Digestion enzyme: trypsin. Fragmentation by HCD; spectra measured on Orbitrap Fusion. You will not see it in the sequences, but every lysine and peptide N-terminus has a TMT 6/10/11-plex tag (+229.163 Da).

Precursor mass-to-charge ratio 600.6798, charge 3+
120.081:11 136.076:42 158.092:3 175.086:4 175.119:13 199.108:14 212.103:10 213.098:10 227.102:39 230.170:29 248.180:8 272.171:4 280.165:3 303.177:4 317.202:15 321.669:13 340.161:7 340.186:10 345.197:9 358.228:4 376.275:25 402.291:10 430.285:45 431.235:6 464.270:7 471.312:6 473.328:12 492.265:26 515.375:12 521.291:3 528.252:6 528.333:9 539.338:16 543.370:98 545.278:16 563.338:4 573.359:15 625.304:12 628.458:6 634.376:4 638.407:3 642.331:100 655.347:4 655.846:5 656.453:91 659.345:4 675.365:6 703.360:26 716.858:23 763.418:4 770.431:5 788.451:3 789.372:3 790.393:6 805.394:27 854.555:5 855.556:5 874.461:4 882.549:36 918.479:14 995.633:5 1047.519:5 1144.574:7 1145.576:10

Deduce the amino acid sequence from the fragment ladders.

Precursor (3+) at m/z 600.6798: neutral mass 1799.018 Da.

Take water plus a proton (19.018) as the start and read the y series from the C-terminus:
y1 175.119: +156.101 = R
y2 303.177: +128.058 = Q
y3 431.235: +128.058 = Q
y4 545.278: +114.043 = N
y5 642.331: +97.053 = P
y6 805.394: +163.063 = Y
y7 918.479: +113.085 = L/I
y8 1047.519: +129.040 = E
y9 1144.574: +97.055 = P
Going from the last y ion to the whole peptide (MH+): 655.45 = a gap (residues unknown)

Beginning at a proton (1.007), read the b ions from the N-terminus:
b1 317.202: +316.195 = S with the terminal +229.16
b2 430.285: +113.083 = L/I
b3 543.370: +113.085 = L/I
b4 656.453: +113.083 = L/I
b6 882.549: +226.096 = a gap that may be E + P (this step gives no order)
b7 995.633: +113.084 = L/I

Assigned peptide SLLLPELYPNQQR, theoretical mass 1799.014 Da. These steps cannot tell L from I.

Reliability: confident
Peak assignments:
immonium Y: 136.08
y1-NH3: 158.09
y1: 175.12
internal-PE-CO: 199.11
internal-PN: 212.10
internal-PE: 227.10
cleaved tag: 230.17
y2: 303.18
b1: 317.20
y5++: 321.67
internal-PNQ: 340.16
internal-LPE: 340.19
a2: 402.29
b2: 430.29
y3: 431.24
a3: 515.38
y4-NH3: 528.25
b3: 543.37
y4: 545.28
y5-NH3: 625.30
a4: 628.46
y5: 642.33
b4: 656.45
y6: 805.39
a6: 854.56
a6 13C: 855.56
b6: 882.55
y7: 918.48
b7: 995.63
y8: 1047.52
y9: 1144.57